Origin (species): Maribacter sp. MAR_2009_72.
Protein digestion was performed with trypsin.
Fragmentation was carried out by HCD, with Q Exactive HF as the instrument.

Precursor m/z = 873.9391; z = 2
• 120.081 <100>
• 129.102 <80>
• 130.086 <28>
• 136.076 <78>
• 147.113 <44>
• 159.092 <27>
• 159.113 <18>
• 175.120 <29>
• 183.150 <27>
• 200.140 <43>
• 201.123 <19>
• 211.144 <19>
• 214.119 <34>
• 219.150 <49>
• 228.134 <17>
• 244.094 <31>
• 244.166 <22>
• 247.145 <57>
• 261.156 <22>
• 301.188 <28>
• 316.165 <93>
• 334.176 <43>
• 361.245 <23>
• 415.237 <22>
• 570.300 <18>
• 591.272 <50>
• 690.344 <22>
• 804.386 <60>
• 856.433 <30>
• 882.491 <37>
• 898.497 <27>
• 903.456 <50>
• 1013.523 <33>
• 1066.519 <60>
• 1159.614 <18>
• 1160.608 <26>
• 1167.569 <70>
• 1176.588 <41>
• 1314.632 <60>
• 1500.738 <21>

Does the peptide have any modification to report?
No, none.

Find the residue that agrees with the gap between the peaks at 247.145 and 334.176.
The step is 87.031; serine (S) has residue mass 87.032 and matches it.

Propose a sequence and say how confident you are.
VFSVFTYVNVSQDGGK
How sure: very strong, 99%

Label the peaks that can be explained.
120.081 immonium F, 316.165 b3-18, 129.102 y1-18, 136.076 immonium Y, 1167.569 y11, 1066.519 y10, 1314.632 y12, 804.386 y8, 247.145 b2, 903.456 y9, 591.272 y6, 219.150 a2, 147.113 y1, 334.176 b3, 214.119 internal VN, 244.094 internal QD, 130.086 y1-17, 415.237 b4-18, 261.156 y3, 690.344 y7, 1500.738 y14

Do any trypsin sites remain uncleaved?
No missed sites.

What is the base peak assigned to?
m/z: 120.081 | Ion: immonium F | Description: the immonium ion of phenylalanine

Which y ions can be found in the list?
y1, y3, y6, y7, y8, y9, y10, y11, y12 and y14.